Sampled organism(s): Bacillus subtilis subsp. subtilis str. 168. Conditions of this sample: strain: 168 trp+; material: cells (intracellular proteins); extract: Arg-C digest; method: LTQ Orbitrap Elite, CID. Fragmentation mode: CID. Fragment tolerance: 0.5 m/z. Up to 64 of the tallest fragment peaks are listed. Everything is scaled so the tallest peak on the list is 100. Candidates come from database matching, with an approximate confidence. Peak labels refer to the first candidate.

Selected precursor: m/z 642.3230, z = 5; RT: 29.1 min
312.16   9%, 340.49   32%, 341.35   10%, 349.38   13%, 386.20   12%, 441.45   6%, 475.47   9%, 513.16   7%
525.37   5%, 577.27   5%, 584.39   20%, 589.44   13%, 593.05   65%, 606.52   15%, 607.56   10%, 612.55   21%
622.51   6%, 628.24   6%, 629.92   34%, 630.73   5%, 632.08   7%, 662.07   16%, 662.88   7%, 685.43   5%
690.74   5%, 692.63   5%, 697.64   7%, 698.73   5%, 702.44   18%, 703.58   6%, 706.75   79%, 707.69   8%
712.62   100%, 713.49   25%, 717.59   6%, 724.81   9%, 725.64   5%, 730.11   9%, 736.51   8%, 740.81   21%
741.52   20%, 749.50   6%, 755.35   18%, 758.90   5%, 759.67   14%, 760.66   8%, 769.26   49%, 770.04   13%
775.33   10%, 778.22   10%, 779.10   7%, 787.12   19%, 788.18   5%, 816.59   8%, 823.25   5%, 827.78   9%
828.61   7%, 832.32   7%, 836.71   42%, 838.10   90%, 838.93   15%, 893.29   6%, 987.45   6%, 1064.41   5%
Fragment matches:
312.16  y2
349.38  y5^2
612.55  y10^2
662.07  y11^2
712.62  y12^2
769.26  y13^2
386.20  b3
987.45  b8
730.11  b12^2
787.12  b13^2
836.71  b14^2
838.10  b22^3
Matches:
1. TFHPDM(+15.99)EIKVEDNVLTVARPSDQKEHR: 99%
Modified residues: oxidation on M6
Elemental formula: C137H219N41O46S
Calculated mass: 3206.5779 Da
Precursor error: +0.2 ppm
Backbone bonds with an ion: 10 of 26
Taxon: Bacillus subtilis
Stretches of unproven order: T1-H3, P4-I8, K9-D12, A18-D22, Q23-E25, H26-R27